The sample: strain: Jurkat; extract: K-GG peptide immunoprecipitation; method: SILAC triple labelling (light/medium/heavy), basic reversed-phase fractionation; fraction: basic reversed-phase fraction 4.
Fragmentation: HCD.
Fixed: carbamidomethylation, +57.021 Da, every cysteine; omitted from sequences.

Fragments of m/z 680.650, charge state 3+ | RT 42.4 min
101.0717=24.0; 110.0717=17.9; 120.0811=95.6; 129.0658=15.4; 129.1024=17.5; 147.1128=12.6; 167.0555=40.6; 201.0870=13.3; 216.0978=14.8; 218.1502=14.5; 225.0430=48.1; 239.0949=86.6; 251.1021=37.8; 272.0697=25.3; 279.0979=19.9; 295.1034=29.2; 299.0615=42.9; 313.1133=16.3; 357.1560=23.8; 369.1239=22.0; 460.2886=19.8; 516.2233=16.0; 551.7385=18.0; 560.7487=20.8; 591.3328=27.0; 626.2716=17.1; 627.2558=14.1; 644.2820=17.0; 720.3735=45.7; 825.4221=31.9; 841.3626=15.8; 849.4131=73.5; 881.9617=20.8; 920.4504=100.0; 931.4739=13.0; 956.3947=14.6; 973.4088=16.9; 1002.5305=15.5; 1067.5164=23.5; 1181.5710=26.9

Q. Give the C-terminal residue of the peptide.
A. N, that is, asparagine.

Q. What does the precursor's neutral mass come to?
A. The value is 2038.928 Da, the product of (m/z − 1.00728) and 3.

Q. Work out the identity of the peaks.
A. 460.2886 [y4], 591.3328 [y5], 720.3735 [y6], 849.4131 [y7], 920.4504 [y8], 1067.5164 [y9], 1181.5710 [y10], 516.2233 [b4], 644.2820 [b5], 973.4088 [b8], 272.0697 [b2-NH3], 626.2716 [b5-H2O], 627.2558 [b5-NH3], 841.3626 [b7-H2O], 956.3947 [b8-NH3], 101.0717 [a1], 201.0870 [internal AE], 216.0978 [internal QS], 120.0811 [imm(F)]

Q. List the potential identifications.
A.
#1 QCLNQSQNFAEEMKAKN	0.99